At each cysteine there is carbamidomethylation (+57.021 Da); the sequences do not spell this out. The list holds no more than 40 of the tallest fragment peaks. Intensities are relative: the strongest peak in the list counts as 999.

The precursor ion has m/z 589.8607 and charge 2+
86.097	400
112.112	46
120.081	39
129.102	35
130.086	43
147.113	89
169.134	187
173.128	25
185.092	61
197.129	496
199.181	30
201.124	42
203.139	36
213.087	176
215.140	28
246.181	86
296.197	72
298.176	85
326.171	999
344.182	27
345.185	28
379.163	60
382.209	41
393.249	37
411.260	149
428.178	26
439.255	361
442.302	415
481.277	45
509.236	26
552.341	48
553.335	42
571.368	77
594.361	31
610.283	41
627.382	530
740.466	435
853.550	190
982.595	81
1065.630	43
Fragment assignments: 86.097: imm L/I, 112.112: a1, 129.102: y1-H2O, 130.086: y1-NH3, 147.113: y1, 169.134: a2, 197.129: b2, 246.181: y2, 296.197: int(PVV), 298.176: a3, 326.171: b3, 382.209: int(GQPV), 411.260: a4, 439.255: b4, 442.302: y4, 552.341: b5, 553.335: y5-NH3, 627.382: y6, 740.466: y7, 853.550: y8, 982.595: y9
Rank 1: [+26.0157]-LGELLGQPVVK - 80%
Neutral mass: 1177.707 Da

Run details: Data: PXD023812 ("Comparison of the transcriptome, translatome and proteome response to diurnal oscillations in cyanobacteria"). The origin of the sample is Synechocystis sp. PCC 6803 substr. GT-I. Sample details: strain: PCC 6803 substrain GT-I; material: cells; medium: BG-11; setting: turbidostat photobioreactor, artificial day-night light regime, 7% CO2. The digest was prepared with trypsin. Data were collected with HCD fragmentation on Q Exactive HF.